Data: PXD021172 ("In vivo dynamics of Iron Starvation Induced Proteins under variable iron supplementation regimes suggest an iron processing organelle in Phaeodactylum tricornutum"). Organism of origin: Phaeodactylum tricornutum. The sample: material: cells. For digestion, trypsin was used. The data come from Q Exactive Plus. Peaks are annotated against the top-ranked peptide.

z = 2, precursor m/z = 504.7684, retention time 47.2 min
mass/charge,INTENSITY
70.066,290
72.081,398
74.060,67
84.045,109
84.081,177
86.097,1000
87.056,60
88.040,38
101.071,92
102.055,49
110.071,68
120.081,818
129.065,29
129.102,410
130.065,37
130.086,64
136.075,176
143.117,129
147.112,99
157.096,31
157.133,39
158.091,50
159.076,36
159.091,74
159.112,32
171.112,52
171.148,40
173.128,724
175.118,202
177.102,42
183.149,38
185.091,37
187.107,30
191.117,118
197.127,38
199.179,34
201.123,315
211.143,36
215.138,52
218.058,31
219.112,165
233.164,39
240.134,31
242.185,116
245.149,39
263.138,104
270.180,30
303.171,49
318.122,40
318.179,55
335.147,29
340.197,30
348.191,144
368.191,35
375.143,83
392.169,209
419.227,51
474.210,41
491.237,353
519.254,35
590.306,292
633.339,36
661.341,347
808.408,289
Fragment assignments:
175.118  y1+
335.147  y2+
392.169  y3+
491.237  y4+
590.306  y5+
661.341  y6+
808.408  y7+
201.123  b2+
348.191  b3+
419.227  b4+
158.091  y1-NH3+
318.122  y2-NH3+
375.143  y3-NH3+
474.210  y4-NH3+
173.128  a2+
129.102  int VG-CO
143.117  int AV-CO
157.096  int VG
171.112  int AV
191.117  int FA-CO
218.058  int GC(cam)
219.112  int FA
270.180  int AVV
318.179  int FAV
72.081  imm V
86.097  imm L/I
120.081  imm F
Putative peptide: SLFAVVGC(cam)R (confidence 99%)
Mods: carbamidomethylation on C8 | Chemical formula: C44H73N13O12S | Theoretical neutral mass: 1007.5222 Da | Matched intensity: 73% | Bonds covered: 7 of 8 | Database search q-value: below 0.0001 | Protein: Cleavage/polyadenylation specificity factor A subunit N-terminal domain-containing protein (PTTT1_LOCUS1815, A0A8J9X0R6) | Protein's organism: Phaeodactylum tricornutum | Stretches of unproven order: S1-L2